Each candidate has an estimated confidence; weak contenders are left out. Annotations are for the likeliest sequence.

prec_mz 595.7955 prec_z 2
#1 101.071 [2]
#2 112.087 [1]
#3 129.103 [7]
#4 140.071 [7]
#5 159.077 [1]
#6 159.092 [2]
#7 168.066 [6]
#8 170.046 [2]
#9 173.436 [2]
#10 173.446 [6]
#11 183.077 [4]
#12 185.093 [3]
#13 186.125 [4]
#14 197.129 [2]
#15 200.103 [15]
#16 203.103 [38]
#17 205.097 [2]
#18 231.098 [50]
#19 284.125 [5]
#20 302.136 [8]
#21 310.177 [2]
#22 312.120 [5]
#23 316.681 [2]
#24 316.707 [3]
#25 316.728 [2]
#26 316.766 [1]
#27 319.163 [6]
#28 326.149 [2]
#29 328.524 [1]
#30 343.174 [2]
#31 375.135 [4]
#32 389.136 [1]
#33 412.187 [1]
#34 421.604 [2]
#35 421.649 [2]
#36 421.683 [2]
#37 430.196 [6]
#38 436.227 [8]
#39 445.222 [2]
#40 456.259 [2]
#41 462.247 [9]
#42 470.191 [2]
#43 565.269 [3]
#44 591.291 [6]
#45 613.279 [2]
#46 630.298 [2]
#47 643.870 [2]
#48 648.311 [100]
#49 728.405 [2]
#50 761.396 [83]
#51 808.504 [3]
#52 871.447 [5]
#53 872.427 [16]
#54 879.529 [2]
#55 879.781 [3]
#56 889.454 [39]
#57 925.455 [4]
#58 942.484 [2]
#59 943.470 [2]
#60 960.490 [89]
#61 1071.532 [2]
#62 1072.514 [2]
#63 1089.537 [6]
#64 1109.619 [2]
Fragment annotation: y1+ +W = 205.097 | y3+ +RT = 462.247 | y4+ +E = 591.291 | y5+ +G = 648.311 | y6+ +I = 761.396 | y7+ +Q = 889.454 | y8+ +A = 960.490 | y9+ +E = 1089.537 | b2+ +TE = 231.098 | b3+ +A = 302.136 | b4+ +Q = 430.196 | y5-H2O+ = 630.298 | y7-H2O+ = 871.447 | y7-NH3+ = 872.427 | y7-H2O++ = 436.227 | y8-H2O+ = 942.484 | y8-NH3+ = 943.470 | y9-H2O+ = 1071.532 | y9-NH3+ = 1072.514 | b3-H2O+ = 284.125 | b4-H2O+ = 412.187 | a2+ = 203.103 | AQ internal = 200.103 | GER internal = 343.174 | IGER internal = 456.259 | imm Q = 101.071 | imm R-NH3 = 112.087 | imm W = 159.092
Candidate: TEAQIGERTW (confidence 0.99)
Modified residues: none | Explained intensity: 83% | Backbone bonds with an ion: 8 of 9 | Protein match: Protein-glutamine gamma-glutamyltransferase K (TGM1, P22735) | Residues: 279-288 | Protein's organism: Homo sapiens

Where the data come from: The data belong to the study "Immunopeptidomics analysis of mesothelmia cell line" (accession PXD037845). The sample originates from Homo sapiens. Take into account that no protease digestion was applied to these peptides. Run on Orbitrap Fusion.